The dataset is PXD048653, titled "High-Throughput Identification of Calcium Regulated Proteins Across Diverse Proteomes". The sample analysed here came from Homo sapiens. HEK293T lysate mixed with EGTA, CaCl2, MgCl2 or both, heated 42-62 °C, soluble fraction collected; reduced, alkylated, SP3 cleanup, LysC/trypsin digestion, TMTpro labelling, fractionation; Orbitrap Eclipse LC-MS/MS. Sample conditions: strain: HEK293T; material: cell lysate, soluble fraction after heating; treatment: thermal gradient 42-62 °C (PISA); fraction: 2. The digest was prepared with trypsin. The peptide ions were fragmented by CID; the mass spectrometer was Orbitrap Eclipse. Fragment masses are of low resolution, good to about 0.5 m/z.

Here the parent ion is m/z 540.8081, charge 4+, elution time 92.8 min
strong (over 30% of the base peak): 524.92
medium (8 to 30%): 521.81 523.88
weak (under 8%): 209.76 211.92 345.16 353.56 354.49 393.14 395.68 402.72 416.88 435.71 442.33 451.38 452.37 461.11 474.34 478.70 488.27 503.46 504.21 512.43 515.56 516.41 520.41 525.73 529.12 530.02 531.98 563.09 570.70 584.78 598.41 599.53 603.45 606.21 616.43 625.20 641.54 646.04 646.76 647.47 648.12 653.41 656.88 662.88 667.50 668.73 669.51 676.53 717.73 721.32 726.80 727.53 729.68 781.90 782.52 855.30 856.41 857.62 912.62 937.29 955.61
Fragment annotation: 345.16 is y3+ +GLR | 603.45 is y5+ +EE | 523.88 is y13-H2O+++
Match: [TMTpro]-RLEEM[Oxidation]LRPLVEEGLR
Conf.: very likely, 90%
Other candidates: none close
Molecular formula: C87[13C]7H163N25[15N]2O28S
Theoretical neutral mass: 2159.2057 Da
Error: -1.1 ppm
Share of listed intensity explained: 8%
Backbone bonds with an ion: 2 of 14
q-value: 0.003
From protein: Delta-aminolevulinic acid dehydratase (ALAD, P13716)
Position in protein: 60-74